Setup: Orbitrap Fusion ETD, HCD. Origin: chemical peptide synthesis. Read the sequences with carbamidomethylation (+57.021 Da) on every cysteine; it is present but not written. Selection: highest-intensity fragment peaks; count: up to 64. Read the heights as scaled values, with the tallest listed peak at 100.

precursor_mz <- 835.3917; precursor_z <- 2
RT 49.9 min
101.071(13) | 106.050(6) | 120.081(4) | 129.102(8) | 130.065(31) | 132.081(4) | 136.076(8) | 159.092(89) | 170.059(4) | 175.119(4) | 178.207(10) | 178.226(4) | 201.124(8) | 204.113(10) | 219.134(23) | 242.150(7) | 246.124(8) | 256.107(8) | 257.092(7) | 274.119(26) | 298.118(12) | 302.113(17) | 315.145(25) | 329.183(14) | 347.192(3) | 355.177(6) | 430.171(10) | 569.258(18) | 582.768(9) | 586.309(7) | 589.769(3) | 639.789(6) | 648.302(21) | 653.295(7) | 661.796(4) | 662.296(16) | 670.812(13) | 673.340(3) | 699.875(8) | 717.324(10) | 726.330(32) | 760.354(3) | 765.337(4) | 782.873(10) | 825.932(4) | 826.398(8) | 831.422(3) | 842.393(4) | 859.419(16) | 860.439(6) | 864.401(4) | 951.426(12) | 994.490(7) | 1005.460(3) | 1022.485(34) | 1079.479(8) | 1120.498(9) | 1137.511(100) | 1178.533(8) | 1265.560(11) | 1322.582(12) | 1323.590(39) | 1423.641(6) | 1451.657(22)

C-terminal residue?
It is serine (S).

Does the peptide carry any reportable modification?
No, none to report.

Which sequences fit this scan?
WSVGRSWYDWQLS (0.99)

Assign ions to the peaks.
106.050,y1
219.134,y2
347.192,y3
648.302,y5
274.119,b2
586.309,b5
673.340,b6
859.419,b7
1022.485,b8
1137.511,b9
569.258,b9++
1323.590,b10
662.296,b10++
1451.657,b11
726.330,b11++
782.873,b12++
201.124,y2-H2O
329.183,y3-H2O
256.107,b2-H2O
355.177,b3-H2O
842.393,b7-NH3
1005.460,b8-NH3
1120.498,b9-NH3
653.295,b10-H2O++
717.324,b11-H2O++
246.124,a2
831.422,a7
994.490,a8
1423.641,a11
242.150,QL internal
302.113,DW internal
315.145,WQ internal
430.171,DWQ internal
101.071,imm(Q)
136.076,imm(Y)
159.092,imm(W)

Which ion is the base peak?
The peak at m/z 1137.511 is assigned to b9, which represents the first 9 residues (WSVGRSWYD), charge 1+.

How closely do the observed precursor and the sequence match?
Referenced to the computed m/z of 835.3915, the error is +0.2 ppm.

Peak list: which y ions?
y1, y2, y3 and y5.

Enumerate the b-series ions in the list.
b2, b5, b6, b7, b8, b9, b10, b11 and b12.